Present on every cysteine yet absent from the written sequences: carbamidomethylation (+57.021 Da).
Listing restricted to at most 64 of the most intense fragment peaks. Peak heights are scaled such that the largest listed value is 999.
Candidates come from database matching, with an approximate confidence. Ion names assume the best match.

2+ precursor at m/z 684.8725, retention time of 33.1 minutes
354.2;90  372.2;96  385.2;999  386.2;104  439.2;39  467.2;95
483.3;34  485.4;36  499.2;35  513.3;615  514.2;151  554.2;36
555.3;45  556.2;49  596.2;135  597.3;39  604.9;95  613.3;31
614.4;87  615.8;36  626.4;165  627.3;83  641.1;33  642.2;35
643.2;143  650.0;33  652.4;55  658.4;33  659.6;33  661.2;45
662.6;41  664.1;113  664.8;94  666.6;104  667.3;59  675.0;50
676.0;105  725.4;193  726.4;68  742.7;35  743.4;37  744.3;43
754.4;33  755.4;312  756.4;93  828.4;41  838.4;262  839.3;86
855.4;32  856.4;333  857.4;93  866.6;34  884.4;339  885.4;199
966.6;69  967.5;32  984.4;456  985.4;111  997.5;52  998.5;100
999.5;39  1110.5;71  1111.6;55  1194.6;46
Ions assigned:
385.2	y3
513.3	y4
626.4	y5
755.4	y6
884.4	y7
997.5	y8
499.2	y8²⁺
1110.5	y9
372.2	b3
614.4	b5
743.4	b6
856.4	b7
984.4	b8
1194.6	b10
354.2	b3-H2O
467.2	b4-H2O
596.2	b5-H2O
725.4	b6-H2O
838.4	b7-H2O
828.4	a7
676.0	p-H2O²⁺
386.2	y3 isotope
514.2	y4 isotope
597.3	b5-H2O isotope
627.3	y5 isotope
726.4	b6-H2O isotope
756.4	y6 isotope
839.3	b7-H2O isotope
857.4	b7 isotope
885.4	y7 isotope
985.4	b8 isotope
1111.6	y9 isotope
Best match: EELLEEIQPLR, high, 99%
Elemental formula: C60H101N15O21 | Error: +0.6 ppm | Explained intensity: 77% | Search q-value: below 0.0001 | Order not fixed by the main ion series: P9-L10

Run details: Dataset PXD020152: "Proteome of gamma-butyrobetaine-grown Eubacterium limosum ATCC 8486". The sample derives from Eubacterium limosum. The sample: strain: ATCC 8486; genome: CP019962.1; material: cells; treatment: gamma-butyrobetaine as growth substrate; dose: 50 mM; medium: defined anaerobic low salt medium. Proteins were subjected to digestion with trypsin. MS instrument: Orbitrap Fusion. Low-resolution MS/MS; allow 0.5 m/z on fragment masses.